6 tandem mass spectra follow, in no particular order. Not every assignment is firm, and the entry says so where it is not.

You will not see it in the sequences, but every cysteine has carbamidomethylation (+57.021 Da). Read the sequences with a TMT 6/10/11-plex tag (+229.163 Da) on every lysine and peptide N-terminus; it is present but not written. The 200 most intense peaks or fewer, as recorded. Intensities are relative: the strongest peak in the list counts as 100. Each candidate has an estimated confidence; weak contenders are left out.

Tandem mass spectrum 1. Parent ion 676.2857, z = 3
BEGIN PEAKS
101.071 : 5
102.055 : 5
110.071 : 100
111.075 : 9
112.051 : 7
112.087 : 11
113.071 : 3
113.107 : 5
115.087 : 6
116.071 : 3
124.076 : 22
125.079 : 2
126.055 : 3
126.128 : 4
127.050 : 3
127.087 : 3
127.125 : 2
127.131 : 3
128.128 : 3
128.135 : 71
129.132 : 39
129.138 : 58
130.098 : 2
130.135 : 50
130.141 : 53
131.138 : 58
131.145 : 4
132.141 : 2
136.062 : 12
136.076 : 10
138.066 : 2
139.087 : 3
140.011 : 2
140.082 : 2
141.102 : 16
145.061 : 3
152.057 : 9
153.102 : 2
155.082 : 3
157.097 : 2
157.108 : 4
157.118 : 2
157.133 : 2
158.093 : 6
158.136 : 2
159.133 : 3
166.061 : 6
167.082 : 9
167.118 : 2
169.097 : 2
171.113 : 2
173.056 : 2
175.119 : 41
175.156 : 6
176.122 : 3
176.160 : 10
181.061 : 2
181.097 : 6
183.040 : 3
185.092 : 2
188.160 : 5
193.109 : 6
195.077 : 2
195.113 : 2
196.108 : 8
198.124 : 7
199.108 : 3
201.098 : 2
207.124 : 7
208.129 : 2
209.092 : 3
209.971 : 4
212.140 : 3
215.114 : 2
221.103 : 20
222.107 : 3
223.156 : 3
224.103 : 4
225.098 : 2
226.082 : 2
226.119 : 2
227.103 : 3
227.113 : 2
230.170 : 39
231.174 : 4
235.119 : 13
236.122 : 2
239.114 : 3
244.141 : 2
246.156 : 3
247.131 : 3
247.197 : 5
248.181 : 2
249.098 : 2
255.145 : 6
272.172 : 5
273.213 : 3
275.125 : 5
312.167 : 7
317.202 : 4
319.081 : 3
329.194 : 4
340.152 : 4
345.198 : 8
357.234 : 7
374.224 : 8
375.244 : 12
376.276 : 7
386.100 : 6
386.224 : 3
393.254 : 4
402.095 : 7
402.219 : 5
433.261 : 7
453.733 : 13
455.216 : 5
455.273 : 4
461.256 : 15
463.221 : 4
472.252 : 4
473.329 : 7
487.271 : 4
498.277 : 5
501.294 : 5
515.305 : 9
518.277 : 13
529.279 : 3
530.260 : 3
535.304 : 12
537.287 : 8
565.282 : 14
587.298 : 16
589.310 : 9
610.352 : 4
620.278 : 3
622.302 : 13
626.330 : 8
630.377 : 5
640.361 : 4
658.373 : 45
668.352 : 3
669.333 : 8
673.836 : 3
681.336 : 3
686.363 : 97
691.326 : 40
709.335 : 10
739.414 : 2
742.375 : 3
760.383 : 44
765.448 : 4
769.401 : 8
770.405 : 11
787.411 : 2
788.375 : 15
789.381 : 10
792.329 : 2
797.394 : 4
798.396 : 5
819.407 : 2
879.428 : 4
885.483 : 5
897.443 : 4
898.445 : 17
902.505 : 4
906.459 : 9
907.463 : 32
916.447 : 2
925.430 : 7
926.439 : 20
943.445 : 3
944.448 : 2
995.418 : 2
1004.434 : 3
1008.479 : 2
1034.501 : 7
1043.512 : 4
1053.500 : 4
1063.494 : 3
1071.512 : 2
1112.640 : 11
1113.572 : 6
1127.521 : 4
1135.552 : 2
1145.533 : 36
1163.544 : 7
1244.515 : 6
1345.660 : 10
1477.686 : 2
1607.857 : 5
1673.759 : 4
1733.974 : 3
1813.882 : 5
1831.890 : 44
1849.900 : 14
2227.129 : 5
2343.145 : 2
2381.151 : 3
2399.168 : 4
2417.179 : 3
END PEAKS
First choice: DGYGS[Phospho]PHHT[Phospho]PPYGPR
Probability: 0.99
Modified residues: phosphorylation on S5 and phosphorylation on T9
Matched intensity: 48%
Source protein: M-phase-specific PLK1-interacting protein (MPLKIP, Q8TAP9)
Species: Homo sapiens
Fragment annotation: y1 at 175.119, y2 at 272.172, y3 at 329.194, y5 at 589.310, y6 at 686.363, y8 at 1004.434, b1 at 345.198, b2 at 402.219, b3 at 565.282, b4 at 622.302, y1-H2O at 157.108, y1-NH3 at 158.093, y2-NH3 at 255.145, y3-NH3 at 312.167, y6-NH3 at 669.333, y7-H3PO4 at 769.401, y8-H3PO4 at 906.459, y8-H3PO4++ at 453.733, y9-H3PO4 at 1043.512, b5-H3PO4 at 691.326, b6-H3PO4 at 788.375, b7-H3PO4 at 925.430, b7-H3PO4++ at 463.221, a1 at 317.202, a2 at 374.224, a3 at 537.287, Imm-H at 110.071, Imm-R-NH3 at 112.087, Imm-Y at 136.076, cleaved tag at 230.170, reporter at 126.128, reporter at 127.125, reporter at 127.131, reporter at 128.128, reporter at 128.135, reporter at 129.132, reporter at 129.138, reporter at 130.135, reporter at 130.141, reporter at 131.138, reporter at 131.145, Imm-H M+1 at 111.075, reporter M+1 at 132.141, y1 M+1 at 176.122, cleaved tag M+1 at 231.174, b6-H3PO4 M+1 at 789.381

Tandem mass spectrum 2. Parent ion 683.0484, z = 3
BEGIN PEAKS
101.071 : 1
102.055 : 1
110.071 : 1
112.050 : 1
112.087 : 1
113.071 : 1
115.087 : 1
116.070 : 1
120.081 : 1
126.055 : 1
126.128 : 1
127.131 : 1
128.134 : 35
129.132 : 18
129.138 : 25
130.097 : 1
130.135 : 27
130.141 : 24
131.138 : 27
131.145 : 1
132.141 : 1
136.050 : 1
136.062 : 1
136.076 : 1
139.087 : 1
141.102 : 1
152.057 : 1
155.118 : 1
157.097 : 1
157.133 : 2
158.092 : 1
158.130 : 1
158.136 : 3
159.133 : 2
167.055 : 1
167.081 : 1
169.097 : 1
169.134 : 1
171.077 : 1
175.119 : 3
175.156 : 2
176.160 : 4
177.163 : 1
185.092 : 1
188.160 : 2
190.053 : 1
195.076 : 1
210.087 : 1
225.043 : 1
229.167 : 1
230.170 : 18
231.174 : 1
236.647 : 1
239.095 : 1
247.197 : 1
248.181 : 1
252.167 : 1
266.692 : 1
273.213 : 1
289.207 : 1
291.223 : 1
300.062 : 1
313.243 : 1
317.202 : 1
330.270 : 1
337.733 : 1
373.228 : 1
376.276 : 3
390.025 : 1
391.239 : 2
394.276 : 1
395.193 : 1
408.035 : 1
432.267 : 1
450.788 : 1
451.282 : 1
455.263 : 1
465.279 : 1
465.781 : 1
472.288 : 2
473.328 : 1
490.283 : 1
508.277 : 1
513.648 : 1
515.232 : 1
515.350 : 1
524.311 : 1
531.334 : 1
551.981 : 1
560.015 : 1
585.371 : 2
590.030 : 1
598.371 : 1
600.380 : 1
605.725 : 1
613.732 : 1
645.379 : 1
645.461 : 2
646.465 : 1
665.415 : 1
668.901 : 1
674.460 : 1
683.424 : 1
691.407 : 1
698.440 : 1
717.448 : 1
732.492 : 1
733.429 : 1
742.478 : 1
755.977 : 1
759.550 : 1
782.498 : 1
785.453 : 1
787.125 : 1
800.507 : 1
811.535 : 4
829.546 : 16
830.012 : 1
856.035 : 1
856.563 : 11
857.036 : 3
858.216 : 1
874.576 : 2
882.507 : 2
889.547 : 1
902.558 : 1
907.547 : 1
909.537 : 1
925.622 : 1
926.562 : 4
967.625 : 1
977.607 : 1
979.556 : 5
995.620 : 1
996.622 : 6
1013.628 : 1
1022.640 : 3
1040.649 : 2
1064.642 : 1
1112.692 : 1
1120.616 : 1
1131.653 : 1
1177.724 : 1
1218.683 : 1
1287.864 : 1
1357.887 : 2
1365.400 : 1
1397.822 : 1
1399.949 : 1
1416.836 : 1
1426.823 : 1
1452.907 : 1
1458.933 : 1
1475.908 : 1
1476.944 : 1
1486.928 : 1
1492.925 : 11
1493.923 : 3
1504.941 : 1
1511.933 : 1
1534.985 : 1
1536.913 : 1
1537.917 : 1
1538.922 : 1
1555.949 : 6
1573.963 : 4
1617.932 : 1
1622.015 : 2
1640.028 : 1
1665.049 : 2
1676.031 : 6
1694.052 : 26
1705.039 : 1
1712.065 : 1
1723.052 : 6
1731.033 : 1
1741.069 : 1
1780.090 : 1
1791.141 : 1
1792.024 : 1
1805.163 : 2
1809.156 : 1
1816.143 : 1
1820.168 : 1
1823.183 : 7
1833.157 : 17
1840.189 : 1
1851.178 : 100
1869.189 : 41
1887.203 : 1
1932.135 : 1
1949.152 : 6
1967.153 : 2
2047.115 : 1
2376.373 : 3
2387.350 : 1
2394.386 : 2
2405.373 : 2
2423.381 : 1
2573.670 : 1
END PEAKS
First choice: SKLS[Phospho]PS[Phospho]PSLRK
Probability: 0.80
Lower-ranked matches: SKLS[Phospho]PSPS[Phospho]LRK (0.05)
Source protein: Zinc finger CCCH domain-containing protein 13 (ZC3H13, Q5T200)
Species: Homo sapiens
Fragment annotation, taking the likeliest candidate: y1 at 376.276, y2++ at 266.692, y3 at 645.461, y4 at 732.492, y5 at 829.546, b1 at 317.202, b2 at 674.460, b2++ at 337.733, b3++ at 394.276, y2-NH3 at 515.350, y5-H2O at 811.535, y7-H3PO4 at 995.620, b4-H3PO4 at 856.563, b6-H3PO4 at 1120.616, a1 at 289.207, a3 at 759.550, Imm-R-NH3 at 112.087, cleaved tag at 230.170, reporter at 126.128, reporter at 127.131, reporter at 128.134, reporter at 129.132, reporter at 129.138, reporter at 130.135, reporter at 130.141, reporter at 131.138, reporter at 131.145, reporter M+1 at 132.141, cleaved tag M+1 at 231.174, y3 M+1 at 646.465

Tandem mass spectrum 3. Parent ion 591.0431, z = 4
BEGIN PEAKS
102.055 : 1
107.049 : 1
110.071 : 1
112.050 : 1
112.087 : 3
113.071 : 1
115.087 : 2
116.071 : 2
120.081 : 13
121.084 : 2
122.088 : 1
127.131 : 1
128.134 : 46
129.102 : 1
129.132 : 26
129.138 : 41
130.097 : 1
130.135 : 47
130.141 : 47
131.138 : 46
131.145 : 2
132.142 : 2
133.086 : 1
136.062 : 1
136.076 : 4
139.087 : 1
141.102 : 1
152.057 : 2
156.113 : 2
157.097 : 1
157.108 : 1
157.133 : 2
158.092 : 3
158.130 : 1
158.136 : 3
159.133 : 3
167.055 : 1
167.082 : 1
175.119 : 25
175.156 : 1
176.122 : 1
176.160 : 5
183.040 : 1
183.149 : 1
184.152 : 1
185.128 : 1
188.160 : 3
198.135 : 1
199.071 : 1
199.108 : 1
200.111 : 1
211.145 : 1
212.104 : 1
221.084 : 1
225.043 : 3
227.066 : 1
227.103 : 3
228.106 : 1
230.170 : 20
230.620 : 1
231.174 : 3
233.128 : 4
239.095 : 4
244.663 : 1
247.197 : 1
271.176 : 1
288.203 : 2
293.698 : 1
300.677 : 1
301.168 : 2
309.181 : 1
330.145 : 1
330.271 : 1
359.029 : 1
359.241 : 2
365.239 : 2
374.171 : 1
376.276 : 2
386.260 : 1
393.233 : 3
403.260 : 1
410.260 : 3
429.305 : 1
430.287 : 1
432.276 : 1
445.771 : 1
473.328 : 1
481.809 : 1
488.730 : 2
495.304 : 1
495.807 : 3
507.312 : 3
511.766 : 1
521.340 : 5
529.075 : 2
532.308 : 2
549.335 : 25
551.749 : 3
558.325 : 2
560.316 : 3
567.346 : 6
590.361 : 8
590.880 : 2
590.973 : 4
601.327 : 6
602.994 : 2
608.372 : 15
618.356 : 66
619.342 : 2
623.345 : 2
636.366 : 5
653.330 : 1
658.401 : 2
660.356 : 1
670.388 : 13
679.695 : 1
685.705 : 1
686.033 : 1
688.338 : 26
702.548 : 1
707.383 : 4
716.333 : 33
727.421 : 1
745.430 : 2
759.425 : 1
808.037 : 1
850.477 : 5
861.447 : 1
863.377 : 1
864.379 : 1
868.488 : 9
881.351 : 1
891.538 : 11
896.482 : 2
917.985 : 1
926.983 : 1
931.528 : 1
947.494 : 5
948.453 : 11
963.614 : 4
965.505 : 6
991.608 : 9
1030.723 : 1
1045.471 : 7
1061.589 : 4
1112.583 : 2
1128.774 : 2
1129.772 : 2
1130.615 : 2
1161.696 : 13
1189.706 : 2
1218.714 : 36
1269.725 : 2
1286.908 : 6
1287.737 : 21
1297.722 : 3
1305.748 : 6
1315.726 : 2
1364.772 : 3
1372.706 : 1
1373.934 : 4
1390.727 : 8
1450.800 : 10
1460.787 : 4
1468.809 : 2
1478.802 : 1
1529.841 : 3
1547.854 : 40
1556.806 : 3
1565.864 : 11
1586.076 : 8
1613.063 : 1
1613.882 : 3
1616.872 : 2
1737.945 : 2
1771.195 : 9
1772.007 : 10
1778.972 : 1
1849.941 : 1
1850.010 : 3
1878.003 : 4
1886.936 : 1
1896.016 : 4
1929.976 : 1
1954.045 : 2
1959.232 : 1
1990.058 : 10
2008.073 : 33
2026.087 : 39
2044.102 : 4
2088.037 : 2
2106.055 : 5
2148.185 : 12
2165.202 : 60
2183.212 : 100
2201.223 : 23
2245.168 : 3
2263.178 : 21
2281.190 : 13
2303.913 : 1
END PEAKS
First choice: YRS[Phospho]PYS[Phospho]GPKFNSAIR
Probability: 0.95
Modified residues: phosphorylation on S3 and phosphorylation on S6
Matched intensity: 48%
Source protein: RNA-binding protein 39 (RBM39, Q14498)
Species: Homo sapiens
Fragment annotation: y1 at 175.119, y2 at 288.203, y3 at 359.241, y5 at 560.316, y6 at 707.383, y8 at 1161.696, y9 at 1218.714, b1 at 393.233, b2 at 549.335, b3 at 716.333, b5++ at 488.730, y1-H2O at 157.108, y1-NH3 at 158.092, y2-NH3 at 271.176, y10-H3PO4 at 1287.737, y11-H3PO4 at 1450.800, y12-H3PO4 at 1547.854, b2-NH3 at 532.308, b3-H3PO4 at 618.356, b6-H3PO4 at 1045.471, b7-H3PO4++ at 551.749, b9-H3PO4 at 1556.806, a1 at 365.239, a2 at 521.340, a3 at 688.338, Imm-R-NH3 at 112.087, Imm-F at 120.081, Imm-Y at 136.076, cleaved tag at 230.170, reporter at 127.131, reporter at 128.134, reporter at 129.132, reporter at 129.138, reporter at 130.135, reporter at 130.141, reporter at 131.138, reporter at 131.145, Imm-F M+1 at 121.084, Imm-F M+2 at 122.088, reporter M+1 at 132.142, y1 M+1 at 176.122, cleaved tag M+1 at 231.174

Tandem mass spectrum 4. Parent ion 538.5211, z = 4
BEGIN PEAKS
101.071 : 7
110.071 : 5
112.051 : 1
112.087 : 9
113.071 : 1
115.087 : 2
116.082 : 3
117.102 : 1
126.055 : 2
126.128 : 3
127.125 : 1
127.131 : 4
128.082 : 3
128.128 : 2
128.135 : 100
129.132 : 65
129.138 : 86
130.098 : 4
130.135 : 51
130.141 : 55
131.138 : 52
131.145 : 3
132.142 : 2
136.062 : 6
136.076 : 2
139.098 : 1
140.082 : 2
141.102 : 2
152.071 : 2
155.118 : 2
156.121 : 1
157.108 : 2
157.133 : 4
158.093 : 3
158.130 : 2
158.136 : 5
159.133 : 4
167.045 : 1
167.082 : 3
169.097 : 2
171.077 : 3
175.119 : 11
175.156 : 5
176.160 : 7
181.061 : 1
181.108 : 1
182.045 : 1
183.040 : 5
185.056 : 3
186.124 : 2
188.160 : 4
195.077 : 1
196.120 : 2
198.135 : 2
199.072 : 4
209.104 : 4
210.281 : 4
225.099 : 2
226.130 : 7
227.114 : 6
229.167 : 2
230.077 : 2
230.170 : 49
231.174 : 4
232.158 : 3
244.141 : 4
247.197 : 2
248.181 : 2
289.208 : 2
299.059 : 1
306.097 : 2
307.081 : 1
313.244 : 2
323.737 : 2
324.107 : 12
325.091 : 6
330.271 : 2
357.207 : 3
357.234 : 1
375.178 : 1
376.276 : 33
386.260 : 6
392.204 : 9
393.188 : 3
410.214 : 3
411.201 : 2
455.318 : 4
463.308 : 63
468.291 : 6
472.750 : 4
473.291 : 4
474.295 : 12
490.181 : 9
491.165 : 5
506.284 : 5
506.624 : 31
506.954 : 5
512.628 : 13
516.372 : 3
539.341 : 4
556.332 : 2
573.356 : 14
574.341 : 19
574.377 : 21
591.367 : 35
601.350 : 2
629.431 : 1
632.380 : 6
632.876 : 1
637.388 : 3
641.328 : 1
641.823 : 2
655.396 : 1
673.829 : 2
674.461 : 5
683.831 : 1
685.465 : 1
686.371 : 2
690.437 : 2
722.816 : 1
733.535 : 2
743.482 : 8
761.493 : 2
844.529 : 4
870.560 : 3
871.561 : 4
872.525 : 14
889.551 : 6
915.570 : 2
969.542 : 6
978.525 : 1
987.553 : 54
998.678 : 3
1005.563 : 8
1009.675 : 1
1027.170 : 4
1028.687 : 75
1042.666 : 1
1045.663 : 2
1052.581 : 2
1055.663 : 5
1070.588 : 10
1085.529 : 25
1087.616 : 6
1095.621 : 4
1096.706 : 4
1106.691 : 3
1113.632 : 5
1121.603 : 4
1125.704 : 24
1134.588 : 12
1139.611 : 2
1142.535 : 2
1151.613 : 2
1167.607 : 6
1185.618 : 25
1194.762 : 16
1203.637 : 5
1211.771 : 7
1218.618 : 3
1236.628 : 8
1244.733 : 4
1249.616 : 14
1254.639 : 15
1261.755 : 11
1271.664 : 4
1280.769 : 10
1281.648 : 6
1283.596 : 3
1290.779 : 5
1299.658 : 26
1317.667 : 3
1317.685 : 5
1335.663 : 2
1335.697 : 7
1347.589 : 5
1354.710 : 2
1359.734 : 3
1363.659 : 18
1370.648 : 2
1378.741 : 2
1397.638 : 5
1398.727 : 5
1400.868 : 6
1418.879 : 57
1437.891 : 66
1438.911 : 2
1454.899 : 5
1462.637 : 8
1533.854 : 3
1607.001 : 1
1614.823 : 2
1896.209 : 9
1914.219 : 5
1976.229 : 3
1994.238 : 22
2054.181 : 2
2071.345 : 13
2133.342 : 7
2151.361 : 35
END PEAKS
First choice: SKS[Phospho]EDM[Oxidation]DNVQSK
Probability: 0.95
Lower-ranked matches: S[Phospho]KSEDM[Oxidation]DNVQSK (0.05)
Modified residues: phosphorylation on S3 and oxidation on M6
Matched intensity: 45%
Source protein: Activating transcription factor 7-interacting protein 1 (ATF7IP, Q6VMQ6)
Species: Homo sapiens
Fragment annotation, taking the likeliest candidate: y1 at 376.276, y2 at 463.308, y2++ at 232.158, y3 at 591.367, y4 at 690.437, b2 at 674.461, b5 at 1085.529, b7 at 1347.589, y3-H2O at 573.356, y3-NH3 at 574.341, b3-H3PO4 at 743.482, b4-H3PO4 at 872.525, b5-H3PO4 at 987.553, b6-H3PO4 at 1134.588, b7-H3PO4 at 1249.616, b7-CH4SO at 1283.596, b8-H3PO4 at 1363.659, b8-CH4SO at 1397.638, a1 at 289.208, Imm-Q at 101.071, cleaved tag at 230.170, reporter at 126.128, reporter at 127.125, reporter at 127.131, reporter at 128.128, reporter at 128.135, reporter at 129.132, reporter at 129.138, reporter at 130.135, reporter at 130.141, reporter at 131.138, reporter at 131.145, reporter M+1 at 132.142, cleaved tag M+1 at 231.174

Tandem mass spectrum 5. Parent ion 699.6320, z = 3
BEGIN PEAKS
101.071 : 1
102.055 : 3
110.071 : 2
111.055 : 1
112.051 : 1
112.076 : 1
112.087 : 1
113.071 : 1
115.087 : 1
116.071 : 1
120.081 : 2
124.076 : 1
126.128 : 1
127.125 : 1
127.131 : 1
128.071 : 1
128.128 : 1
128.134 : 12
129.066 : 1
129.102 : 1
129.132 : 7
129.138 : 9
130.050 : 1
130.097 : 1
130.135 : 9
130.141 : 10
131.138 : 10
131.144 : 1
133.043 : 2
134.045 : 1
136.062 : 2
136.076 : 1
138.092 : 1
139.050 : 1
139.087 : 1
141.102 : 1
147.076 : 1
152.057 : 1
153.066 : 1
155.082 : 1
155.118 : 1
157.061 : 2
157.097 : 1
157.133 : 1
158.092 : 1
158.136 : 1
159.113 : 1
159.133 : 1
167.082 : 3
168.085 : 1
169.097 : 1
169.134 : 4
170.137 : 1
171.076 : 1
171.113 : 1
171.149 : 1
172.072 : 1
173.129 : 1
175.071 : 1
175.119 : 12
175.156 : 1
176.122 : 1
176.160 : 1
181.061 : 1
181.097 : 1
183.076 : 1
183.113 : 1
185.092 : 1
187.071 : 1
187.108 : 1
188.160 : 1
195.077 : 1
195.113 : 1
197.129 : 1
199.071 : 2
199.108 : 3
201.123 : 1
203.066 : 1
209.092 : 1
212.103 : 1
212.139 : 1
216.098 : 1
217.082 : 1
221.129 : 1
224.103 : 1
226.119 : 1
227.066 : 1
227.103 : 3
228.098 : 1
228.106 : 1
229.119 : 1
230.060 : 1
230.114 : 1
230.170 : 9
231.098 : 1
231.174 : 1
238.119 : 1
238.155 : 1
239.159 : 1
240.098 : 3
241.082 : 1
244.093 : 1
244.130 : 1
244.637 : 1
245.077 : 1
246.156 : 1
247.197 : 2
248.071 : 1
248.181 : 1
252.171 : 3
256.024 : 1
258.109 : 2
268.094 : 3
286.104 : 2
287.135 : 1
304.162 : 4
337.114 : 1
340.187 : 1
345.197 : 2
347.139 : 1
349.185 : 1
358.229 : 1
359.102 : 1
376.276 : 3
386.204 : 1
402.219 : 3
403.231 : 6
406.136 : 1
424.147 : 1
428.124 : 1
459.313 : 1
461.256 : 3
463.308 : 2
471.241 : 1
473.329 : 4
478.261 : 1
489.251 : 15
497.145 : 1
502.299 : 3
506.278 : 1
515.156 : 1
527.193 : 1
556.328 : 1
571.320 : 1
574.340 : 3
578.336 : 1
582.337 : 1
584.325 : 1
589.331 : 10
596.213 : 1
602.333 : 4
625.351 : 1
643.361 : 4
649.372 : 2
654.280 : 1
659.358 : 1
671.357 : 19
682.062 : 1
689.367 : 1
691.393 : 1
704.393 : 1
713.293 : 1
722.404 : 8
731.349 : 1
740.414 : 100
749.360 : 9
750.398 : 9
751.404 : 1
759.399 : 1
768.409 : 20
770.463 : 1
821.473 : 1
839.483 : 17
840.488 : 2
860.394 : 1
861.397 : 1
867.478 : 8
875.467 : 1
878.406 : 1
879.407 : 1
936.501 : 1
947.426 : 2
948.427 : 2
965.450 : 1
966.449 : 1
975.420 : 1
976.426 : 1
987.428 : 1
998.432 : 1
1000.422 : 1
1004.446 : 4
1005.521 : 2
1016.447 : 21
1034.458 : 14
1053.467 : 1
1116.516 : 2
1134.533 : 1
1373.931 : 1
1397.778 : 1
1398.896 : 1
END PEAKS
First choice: DGSIS[Phospho]PVSS[Phospho]ECSVVER
Probability: 0.75
Lower-ranked matches: DGSIS[Phospho]PVS[Phospho]SECSVVER (0.25)
Source protein: Zinc finger and BTB domain-containing protein 44 (ZBTB44, Q8NCP5)
Species: Homo sapiens
Fragment annotation, taking the likeliest candidate: y1 at 175.119, y2 at 304.162, y3 at 403.231, y4 at 502.299, y5 at 589.331, y6 at 749.360, y7 at 878.406, b1 at 345.197, b2 at 402.219, b3 at 489.251, b4 at 602.333, b7 at 965.450, y1-NH3 at 158.092, y2-NH3 at 287.135, y3-NH3 at 386.204, y5-H2O at 571.320, y6-H2O at 731.349, y7-H2O at 860.394, b3-H2O at 471.241, b4-H2O at 584.325, b5-H3PO4 at 671.357, b6-H3PO4 at 768.409, b7-H3PO4 at 867.478, a3 at 461.256, a4 at 574.340, CSV internal at 347.139, Imm-E at 102.055, Imm-R-NH3 at 112.087, Imm-C(cam) at 133.043, cleaved tag at 230.170, reporter at 126.128, reporter at 127.125, reporter at 127.131, reporter at 128.128, reporter at 128.134, reporter at 129.132, reporter at 129.138, reporter at 130.135, reporter at 130.141, reporter at 131.138, reporter at 131.144, Imm-C(cam) M+1 at 134.045, y1 M+1 at 176.122, cleaved tag M+1 at 231.174

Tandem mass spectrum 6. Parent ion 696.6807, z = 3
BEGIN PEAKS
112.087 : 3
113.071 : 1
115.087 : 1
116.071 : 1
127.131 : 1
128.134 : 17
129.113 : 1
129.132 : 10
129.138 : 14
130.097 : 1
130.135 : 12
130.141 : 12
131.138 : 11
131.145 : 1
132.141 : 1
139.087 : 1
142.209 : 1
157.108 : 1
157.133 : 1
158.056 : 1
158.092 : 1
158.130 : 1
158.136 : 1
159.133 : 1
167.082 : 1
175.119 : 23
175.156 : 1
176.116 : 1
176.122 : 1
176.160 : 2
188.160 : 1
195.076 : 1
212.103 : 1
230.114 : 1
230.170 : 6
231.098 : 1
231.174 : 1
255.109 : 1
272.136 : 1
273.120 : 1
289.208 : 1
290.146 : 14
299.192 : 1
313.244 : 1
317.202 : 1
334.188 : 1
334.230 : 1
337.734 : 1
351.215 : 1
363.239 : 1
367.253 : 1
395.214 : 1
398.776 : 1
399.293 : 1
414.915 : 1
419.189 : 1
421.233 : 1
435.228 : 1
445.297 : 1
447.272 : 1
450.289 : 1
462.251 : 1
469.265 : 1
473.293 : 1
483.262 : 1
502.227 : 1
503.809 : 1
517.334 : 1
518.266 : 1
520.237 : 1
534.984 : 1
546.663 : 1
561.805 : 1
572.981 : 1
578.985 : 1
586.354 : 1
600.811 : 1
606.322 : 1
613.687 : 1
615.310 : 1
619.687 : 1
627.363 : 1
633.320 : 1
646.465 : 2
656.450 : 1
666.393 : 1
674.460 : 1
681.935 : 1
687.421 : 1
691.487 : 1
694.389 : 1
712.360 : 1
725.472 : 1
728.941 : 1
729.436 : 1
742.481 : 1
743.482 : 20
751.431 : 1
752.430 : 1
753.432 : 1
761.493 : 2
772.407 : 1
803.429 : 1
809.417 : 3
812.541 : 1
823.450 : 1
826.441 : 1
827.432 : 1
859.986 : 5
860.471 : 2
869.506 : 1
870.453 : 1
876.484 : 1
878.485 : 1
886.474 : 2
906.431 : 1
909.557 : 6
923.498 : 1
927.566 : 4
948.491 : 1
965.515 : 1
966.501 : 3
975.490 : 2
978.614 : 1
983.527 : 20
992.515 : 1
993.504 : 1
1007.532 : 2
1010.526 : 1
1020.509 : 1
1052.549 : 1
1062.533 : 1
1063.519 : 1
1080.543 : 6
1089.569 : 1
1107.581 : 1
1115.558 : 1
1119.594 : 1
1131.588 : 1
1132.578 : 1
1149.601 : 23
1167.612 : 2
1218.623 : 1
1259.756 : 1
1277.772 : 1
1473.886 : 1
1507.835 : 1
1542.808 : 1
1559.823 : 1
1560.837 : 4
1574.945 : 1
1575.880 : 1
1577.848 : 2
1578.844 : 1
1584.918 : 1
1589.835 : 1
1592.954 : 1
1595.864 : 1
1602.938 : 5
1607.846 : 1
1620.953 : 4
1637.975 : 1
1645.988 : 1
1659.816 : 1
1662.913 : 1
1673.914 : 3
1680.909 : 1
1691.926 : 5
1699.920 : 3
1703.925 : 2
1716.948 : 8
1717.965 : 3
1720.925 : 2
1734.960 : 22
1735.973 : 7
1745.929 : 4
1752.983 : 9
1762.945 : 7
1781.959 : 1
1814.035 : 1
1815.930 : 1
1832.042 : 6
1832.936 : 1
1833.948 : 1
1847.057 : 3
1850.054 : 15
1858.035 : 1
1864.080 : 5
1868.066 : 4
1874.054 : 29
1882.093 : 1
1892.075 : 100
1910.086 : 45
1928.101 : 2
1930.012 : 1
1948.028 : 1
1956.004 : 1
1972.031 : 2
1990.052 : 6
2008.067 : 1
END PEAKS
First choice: SKS[Phospho]PS[Phospho]PPRLTEDR
Probability: 0.99
Modified residues: phosphorylation on S3 and phosphorylation on S5
Matched intensity: 35%
Source protein: Apoptotic chromatin condensation inducer in the nucleus (ACIN1, Q9UKV3)
Species: Homo sapiens
Fragment annotation: y1 at 175.119, y2 at 290.146, y3 at 419.189, y4 at 520.237, y5 at 633.320, y6++ at 395.214, y7 at 886.474, y8 at 983.527, b1 at 317.202, b2 at 674.460, b2++ at 337.734, b3++ at 421.233, y1-H2O at 157.108, y1-NH3 at 158.092, y2-H2O at 272.136, y2-NH3 at 273.120, y4-H2O at 502.227, y5-H2O at 615.310, y7-NH3++ at 435.228, y8-H2O at 965.515, y8-NH3 at 966.501, y8-H2O++ at 483.262, y9-H3PO4 at 1052.549, y10-H3PO4 at 1149.601, b2-H2O at 656.450, b3-H3PO4 at 743.482, b3-H2O at 823.450, b5-H3PO4 at 1007.532, b12-H3PO4 at 1815.930, a1 at 289.208, a2 at 646.465, PPR internal at 351.215, PPRLTE internal at 694.389, PRLTED internal at 712.360, Imm-R-NH3 at 112.087, Imm-R at 129.113, cleaved tag at 230.170, reporter at 127.131, reporter at 128.134, reporter at 129.132, reporter at 129.138, reporter at 130.135, reporter at 130.141, reporter at 131.138, reporter at 131.145, reporter M+1 at 132.141, y1 M+1 at 176.122, cleaved tag M+1 at 231.174

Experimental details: The analysed material came from Homo sapiens. The enzyme used for digestion was trypsin. Note that the instrument was Q Exactive HF-X. The software merged each recognised isotope cluster into one peak at charge 1.